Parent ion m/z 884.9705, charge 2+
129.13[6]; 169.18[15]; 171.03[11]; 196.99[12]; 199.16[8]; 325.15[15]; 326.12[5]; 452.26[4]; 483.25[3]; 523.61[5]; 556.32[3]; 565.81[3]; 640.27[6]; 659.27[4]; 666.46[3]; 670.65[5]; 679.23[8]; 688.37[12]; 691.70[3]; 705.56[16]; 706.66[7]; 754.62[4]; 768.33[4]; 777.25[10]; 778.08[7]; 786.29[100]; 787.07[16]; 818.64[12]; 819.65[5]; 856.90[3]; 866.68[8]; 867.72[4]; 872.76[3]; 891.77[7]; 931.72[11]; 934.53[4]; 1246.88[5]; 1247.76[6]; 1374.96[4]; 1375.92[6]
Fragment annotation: 199.16 -> b2, 523.61 -> b5, 691.70 -> b7-H2O, 705.56 -> y7, 706.66 -> y7 13C, 777.25 -> y15-H2O++, 786.29 -> y15++, 818.64 -> y8, 819.65 -> y8 13C, 931.72 -> y9, 934.53 -> b9-NH3, 1246.88 -> y12, 1374.96 -> y13
Proposed peptide: VVPVQGEEILSAEEAAK [probable]
Modified residues: none
Formula: C77H129N19O28
Share of listed intensity explained: 51%
Backbone bonds with an ion: 6 of 16
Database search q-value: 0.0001
Observed mass: 1767.926 Da

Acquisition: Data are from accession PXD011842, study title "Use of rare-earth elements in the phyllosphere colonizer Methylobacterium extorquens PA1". Material from Methylorubrum extorquens PA1 was analysed. Sample details: strain: PA1; material: bacterial cells. Peptides were generated by digestion with trypsin. The spectra come from Orbitrap Fusion, and fragmentation was by HCD. MS2 resolution: low (0.5 m/z tolerance).